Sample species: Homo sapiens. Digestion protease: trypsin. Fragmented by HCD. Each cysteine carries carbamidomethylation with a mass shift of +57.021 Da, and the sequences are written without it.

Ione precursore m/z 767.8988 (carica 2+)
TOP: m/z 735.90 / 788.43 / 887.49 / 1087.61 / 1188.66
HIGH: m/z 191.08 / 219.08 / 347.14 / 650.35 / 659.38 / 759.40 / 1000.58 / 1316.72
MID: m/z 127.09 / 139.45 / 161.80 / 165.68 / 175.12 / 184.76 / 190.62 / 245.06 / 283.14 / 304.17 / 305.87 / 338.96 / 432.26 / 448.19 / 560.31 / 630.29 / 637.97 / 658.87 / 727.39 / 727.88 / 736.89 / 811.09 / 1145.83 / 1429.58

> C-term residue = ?
R = arginine.

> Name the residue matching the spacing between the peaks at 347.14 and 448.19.
The step is 101.05; threonine (T) has residue mass 101.05 and matches it.

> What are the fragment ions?
y1 (175.12), a2 (191.08), b2 (219.08), b3-64 (283.14), y2 (304.17), b3 (347.14), y3 (432.26), b4 (448.19), y4 (560.31), b6-18 (630.29), y11-17(2+) (650.35), y11(2+) (658.87), y5 (659.38), precursor-64(2+) (735.90), precursor-17(2+) (759.40), y6 (788.43), y7 (887.49), y8 (1000.58), y9 (1087.61), y10 (1188.66), y11 (1316.72)

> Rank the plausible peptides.
M(+15.99)AQTSLVEVQKER [99%]

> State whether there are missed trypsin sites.
1 found, after K11.

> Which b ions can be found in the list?
b2, b3 and b4.